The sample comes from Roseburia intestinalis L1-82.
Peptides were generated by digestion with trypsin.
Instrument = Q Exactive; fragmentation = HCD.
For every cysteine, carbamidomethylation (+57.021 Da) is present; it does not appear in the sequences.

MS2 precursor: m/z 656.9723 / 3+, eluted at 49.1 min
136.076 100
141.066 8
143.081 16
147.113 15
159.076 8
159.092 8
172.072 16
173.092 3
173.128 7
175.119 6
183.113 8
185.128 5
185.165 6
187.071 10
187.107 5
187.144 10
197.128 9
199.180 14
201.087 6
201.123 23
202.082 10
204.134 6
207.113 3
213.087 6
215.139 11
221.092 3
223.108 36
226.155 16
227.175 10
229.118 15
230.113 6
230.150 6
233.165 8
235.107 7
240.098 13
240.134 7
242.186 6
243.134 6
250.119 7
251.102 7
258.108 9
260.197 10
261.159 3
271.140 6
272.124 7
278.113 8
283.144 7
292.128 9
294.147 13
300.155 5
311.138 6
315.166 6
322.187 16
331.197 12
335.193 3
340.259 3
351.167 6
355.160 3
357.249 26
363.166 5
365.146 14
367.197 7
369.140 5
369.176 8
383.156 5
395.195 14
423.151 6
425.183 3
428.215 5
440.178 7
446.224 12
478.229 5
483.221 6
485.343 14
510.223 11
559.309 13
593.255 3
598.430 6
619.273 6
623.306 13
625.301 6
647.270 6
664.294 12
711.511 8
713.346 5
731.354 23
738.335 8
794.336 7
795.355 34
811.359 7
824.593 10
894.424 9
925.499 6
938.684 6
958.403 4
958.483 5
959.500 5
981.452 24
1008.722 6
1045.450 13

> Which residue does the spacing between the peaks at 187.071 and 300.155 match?
The observed gap, 113.084, agrees with the residue mass of leucine or isoleucine (L/I), 113.084.

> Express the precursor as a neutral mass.
The neutral mass is 1967.895 Da, from (m/z − 1.00728) × 3.

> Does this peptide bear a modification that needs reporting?
Yes. What should be reported: oxidation on M16.

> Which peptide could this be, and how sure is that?
  ADLSNYFISYGDLDTM[+15.9949]K (99%)

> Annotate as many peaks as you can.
{"136.08": "imm. Y", "147.11": "y1", "159.08": "a2", "187.07": "b2", "230.15": "y2-CH4SO", "294.15": "y2", "300.16": "b3", "315.17": "int(LSN)", "331.20": "y3-CH4SO", "365.15": "int(SNY)", "369.18": "b4-H2O", "395.20": "y3", "423.15": "int(SYGD)", "425.18": "int(NYF)", "446.22": "y4-CH4SO", "478.23": "int(LSNY)", "483.22": "b5-H2O", "510.22": "y4", "559.31": "y5-CH4SO", "623.31": "y5", "647.27": "b6-NH3", "664.29": "b6", "731.35": "y7-CH4SO", "738.34": "y6", "794.34": "b7-NH3", "795.36": "y7", "811.36": "b7", "894.42": "y8-CH4SO", "981.45": "y9-CH4SO", "1045.45": "y9"}

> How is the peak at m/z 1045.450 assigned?
Peak m/z 1045.450 -> y9: the last 9 residues (SYGDLDTMK), charge 1+.